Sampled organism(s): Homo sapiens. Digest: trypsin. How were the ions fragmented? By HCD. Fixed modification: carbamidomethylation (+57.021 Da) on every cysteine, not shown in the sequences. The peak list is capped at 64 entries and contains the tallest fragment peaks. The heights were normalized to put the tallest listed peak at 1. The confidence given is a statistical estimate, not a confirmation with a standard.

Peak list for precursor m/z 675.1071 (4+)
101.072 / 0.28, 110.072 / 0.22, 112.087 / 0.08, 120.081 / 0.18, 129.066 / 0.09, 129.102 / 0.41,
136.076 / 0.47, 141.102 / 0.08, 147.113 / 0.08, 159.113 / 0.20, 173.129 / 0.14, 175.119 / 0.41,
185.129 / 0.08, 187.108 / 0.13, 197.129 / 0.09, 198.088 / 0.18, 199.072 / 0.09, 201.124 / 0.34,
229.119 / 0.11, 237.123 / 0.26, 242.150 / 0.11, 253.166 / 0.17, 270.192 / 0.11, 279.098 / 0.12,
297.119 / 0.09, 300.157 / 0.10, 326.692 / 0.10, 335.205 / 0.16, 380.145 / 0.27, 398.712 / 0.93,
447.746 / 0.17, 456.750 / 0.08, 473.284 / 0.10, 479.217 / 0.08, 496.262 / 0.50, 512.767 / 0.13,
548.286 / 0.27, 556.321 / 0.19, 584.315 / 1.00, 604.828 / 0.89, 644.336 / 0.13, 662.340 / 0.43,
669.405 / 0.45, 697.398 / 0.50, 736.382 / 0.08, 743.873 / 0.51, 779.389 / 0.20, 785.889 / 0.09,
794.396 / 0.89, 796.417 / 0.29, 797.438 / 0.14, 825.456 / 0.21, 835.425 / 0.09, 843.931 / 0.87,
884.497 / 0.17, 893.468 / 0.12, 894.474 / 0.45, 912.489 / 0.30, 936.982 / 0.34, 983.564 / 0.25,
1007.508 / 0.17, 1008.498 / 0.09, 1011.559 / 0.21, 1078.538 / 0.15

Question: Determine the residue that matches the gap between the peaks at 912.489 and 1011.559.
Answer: Observed 99.070, residue mass 99.068, matched to valine (V).

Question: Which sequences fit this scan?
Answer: LREGQIQSVVTYDLALDSGRPHSR
Confidence in the match: 99%

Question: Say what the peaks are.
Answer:
- y1+, 175.12
- y4+, 496.26
- y7+, 796.42
- y7++, 398.71
- y9++, 512.77
- y10++, 548.29
- y11++, 604.83
- y12++, 662.34
- y13++, 743.87
- y14++, 794.40
- y15++, 843.93
- y16++, 893.47
- y17++, 936.98
- b2+, 270.19
- b5+, 584.32
- b6+, 697.40
- b7+, 825.46
- b8+, 912.49
- b8++, 456.75
- b9+, 1011.56
- y7-NH3+, 779.39
- y9-NH3+, 1007.51
- y10-NH3+, 1078.54
- y14-NH3++, 785.89
- y15-NH3++, 835.43
- b2-NH3+, 253.17
- b8-H2O+, 894.47
- b8-H2O++, 447.75
- b13-H2O++, 736.38
- a5+, 556.32
- a6+, 669.41
- a8+, 884.50
- a9+, 983.56
- int. SV-CO, 159.11
- int. VT-CO, 173.13
- int. LA, 185.13
- int. SV, 187.11
- int. VT, 201.12
- int. DL, 229.12
- int. QI, 242.15
- int. YD, 279.10
- int. DLA, 300.16
- int. TYD, 380.15
- int. VTYD, 479.22
- immonium Q, 101.07
- immonium H, 110.07
- immonium R-NH3, 112.09
- immonium Y, 136.08